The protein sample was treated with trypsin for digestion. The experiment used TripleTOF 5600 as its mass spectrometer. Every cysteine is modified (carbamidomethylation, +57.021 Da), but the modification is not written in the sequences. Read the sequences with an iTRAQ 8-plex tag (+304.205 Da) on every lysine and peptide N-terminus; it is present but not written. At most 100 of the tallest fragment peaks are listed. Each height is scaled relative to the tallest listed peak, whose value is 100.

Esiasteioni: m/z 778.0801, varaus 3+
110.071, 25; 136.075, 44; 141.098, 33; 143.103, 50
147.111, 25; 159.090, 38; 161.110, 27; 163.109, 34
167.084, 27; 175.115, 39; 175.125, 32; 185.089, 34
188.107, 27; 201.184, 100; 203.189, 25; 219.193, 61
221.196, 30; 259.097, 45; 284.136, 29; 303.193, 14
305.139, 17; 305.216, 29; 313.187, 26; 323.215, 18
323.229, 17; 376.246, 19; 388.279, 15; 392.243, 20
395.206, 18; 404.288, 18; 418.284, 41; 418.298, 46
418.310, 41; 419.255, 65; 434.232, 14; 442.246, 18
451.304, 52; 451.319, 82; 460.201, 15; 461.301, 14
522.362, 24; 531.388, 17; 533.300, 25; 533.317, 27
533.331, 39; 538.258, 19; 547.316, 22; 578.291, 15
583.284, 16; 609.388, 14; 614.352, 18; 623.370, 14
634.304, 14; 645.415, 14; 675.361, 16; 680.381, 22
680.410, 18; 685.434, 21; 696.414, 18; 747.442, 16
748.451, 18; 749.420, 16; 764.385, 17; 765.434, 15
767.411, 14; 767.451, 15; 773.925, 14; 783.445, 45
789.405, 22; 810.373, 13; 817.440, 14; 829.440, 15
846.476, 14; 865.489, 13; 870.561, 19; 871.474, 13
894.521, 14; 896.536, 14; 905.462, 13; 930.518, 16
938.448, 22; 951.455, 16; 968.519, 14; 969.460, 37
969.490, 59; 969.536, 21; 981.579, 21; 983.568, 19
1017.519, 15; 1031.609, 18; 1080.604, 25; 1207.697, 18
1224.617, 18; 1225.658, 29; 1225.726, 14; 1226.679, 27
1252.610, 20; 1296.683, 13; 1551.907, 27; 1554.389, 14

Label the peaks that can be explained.
159.090 -> imm W, 418.298 -> b1, 451.319 -> y1, 522.362 -> y2, 533.317 -> b2, 609.388 -> y3, 680.381 -> b3, 696.414 -> y4, 749.420 -> b4-H2O, 765.434 -> y5-H2O, 767.411 -> b4, 783.445 -> y5, 896.536 -> y6, 951.455 -> b6-H2O, 969.490 -> b6, 983.568 -> y7, 1080.604 -> y8, 1224.617 -> a8, 1252.610 -> b8

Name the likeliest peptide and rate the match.
IDFSSDPWPSISSSAK 99%

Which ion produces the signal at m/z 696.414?
m/z 696.414 represents y4, namely the last 4 residues (SSAK), charge 1+.

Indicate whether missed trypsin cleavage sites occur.
There are none.

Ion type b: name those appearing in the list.
b1, b2, b3, b4, b6 and b8.

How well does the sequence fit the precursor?
m/z (calc) = 778.0809; error = -1.0 ppm.